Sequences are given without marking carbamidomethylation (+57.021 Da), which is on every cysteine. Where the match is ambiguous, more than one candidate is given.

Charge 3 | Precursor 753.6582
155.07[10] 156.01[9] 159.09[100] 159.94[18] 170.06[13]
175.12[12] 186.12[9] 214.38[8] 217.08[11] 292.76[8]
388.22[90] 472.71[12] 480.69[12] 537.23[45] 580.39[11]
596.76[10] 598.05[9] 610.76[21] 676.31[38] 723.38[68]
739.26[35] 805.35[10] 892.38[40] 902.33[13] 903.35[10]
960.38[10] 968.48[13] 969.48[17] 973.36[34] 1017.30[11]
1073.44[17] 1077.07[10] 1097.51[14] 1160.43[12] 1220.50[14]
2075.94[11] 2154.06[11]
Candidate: IN[+0.9840]HCRFDEFFSEGCAPGSK, probability 80%
Observed mass: 2257.953 Da
Fragment assignments: 388.22 -> y4 | 472.71 -> b7^2 | 537.23 -> b8^2 | 610.76 -> b9^2 | 676.31 -> y7 | 805.35 -> y8 | 892.38 -> y9 | 1073.44 -> b8

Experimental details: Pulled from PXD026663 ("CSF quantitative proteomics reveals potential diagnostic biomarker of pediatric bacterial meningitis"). Material from Homo sapiens was analysed. Sample conditions: material: cerebrospinal fluid. Proteins were subjected to digestion with trypsin. MS/MS acquired on Q Exactive. Where isotope peaks gave a fragment's charge, it was converted to its singly charged m/z.